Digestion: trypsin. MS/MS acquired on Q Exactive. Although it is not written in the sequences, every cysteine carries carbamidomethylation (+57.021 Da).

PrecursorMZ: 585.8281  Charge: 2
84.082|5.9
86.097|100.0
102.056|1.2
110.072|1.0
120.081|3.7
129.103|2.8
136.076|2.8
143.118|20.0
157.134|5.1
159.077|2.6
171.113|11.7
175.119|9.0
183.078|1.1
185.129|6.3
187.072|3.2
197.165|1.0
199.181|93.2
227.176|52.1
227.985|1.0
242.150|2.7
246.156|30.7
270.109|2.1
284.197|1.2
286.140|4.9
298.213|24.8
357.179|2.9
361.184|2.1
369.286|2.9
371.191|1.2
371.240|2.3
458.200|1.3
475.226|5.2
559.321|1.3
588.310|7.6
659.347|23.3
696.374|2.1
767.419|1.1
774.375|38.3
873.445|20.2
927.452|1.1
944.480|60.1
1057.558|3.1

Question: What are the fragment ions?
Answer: 175.119 = y1, 246.156 = y2, 361.184 = y3, 475.226 = y4, 588.310 = y5, 659.347 = y6, 774.375 = y7, 873.445 = y8, 944.480 = y9, 1057.558 = y10, 227.176 = b2, 298.213 = b3, 458.200 = y4-NH3, 927.452 = y9-NH3, 199.181 = a2, 143.118 = int. AV-CO, 157.134 = int. IA-CO, 159.077 = int. DA-CO, 171.113 = int. AV, 185.129 = int. IA, 187.072 = int. DA, 284.197 = int. IAV, 286.140 = int. AVD, 357.179 = int. AVDA, 86.097 = immonium L/I

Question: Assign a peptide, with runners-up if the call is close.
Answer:
- LIAVDALNDAR: near certain

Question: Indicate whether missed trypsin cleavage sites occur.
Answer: None.